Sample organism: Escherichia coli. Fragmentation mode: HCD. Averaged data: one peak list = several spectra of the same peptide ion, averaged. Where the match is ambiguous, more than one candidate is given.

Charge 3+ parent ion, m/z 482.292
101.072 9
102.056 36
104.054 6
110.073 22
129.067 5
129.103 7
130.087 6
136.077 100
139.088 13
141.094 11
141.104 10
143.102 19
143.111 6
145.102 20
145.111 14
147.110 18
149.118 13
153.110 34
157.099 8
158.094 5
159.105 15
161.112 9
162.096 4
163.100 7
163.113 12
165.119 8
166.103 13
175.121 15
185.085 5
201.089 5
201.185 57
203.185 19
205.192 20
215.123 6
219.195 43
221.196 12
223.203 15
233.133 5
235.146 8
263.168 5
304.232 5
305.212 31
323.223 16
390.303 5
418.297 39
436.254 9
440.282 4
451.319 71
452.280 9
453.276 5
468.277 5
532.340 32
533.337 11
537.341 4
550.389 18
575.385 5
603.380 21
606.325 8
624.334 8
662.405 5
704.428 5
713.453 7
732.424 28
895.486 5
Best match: (itraq8)-INAEYVK(itraq8)
Confidence: secure, 99%
Molecular formula: C52[13C]14H109N15[15N]2O18 | Share of listed intensity explained: 41% | Protein match: Formate dehydrogenase, nitrate-inducible, major subunit (fdnG, P24183) | Position in protein: 297-303 | Order taken from the database: none
Ion assignments: 102.056 is imm E, 136.077 is imm Y, 305.212 is intact tag, 390.303 is a(1), 418.297 is b(1), 451.319 is y(1), 532.340 is b(2), 533.337 is b(2) isotope, 550.389 is y(2), 575.385 is a(3), 603.380 is b(3), 704.428 is a(4), 713.453 is y(3), 732.424 is b(4), 895.486 is b(5)